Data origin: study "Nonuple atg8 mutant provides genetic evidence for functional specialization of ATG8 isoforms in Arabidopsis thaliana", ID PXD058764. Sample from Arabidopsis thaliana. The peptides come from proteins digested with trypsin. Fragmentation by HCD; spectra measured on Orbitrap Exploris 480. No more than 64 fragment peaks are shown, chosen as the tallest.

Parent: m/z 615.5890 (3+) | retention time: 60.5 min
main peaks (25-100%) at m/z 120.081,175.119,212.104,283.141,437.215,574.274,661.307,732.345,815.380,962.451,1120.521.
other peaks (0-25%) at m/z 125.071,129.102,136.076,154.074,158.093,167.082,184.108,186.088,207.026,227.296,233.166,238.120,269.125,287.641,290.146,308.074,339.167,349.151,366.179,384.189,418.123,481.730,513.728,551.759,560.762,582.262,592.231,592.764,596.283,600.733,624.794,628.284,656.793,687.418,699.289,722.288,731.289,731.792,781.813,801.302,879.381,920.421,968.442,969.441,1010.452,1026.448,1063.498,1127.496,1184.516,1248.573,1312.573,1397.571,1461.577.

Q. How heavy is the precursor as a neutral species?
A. It comes to 1843.745 Da, via (m/z − 1.00728) × 3.

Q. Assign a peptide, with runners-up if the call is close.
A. PNATC(+45.99)GAGTFM(+15.99)ASHFDR [0.99]

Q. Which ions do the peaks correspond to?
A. 212.104 [b(2)] | 732.345 [y(6)] | 120.081 [Imm-F] | 175.119 [y(1)] | 283.141 [b(3)] | 661.307 [y(5)] | 815.380 [y(7)-CH4SO] | 574.274 [y(4)] | 437.215 [y(3)] | 962.451 [y(8)-CH4SO] | 1120.521 [y(10)-CH4SO] | 879.381 [y(7)] | 1026.448 [y(8)] | 184.108 [a(2)] | 1184.516 [y(10)] | 656.793 [y(12) 2+] | 186.088 [internal-NA] | 592.764 [y(10) 2+] | 290.146 [y(2)] | 158.093 [y(1)-NH3] | 699.289 [y(13)-CH4SO 2+] | 1248.573 [y(12)-CH4SO] | 513.728 [y(8) 2+] | 731.792 [y(13) 2+ isotope] | 801.302 [b(9)-H2O] | 628.284 [y(11) 2+] | 308.074 [internal-TC(+45.99)G] | 1397.571 [y(13)-CH4SO] | 781.813 [y(14) 2+] | 624.794 [y(12)-CH4SO 2+] | 731.289 [y(13) 2+] | 1312.573 [y(12)] | 366.179 [b(4)-H2O] | 1127.496 [y(9)] | 287.641 [y(4) 2+] | 1461.577 [y(13)] | 1063.498 [y(9)-CH4SO] | 207.026 [internal-C(+45.99)G] | 722.288 [y(13)-H2O 2+] | 384.189 [b(4)] | 481.730 [y(8)-CH4SO 2+] | 560.762 [y(10)-CH4SO 2+] | 596.283 [y(11)-CH4SO 2+]

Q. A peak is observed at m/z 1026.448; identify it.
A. At m/z 1026.448: y(8), corresponding to the last 8 residues (FMASHFDR), charge 1+.

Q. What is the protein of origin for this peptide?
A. Ubiquitin-ribosomal protein eS31y fusion protein (RPS27AB, P59232), residues 122 to 138; it is shared, with other genes numbering 1.

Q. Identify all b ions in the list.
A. b2, b3 and b4.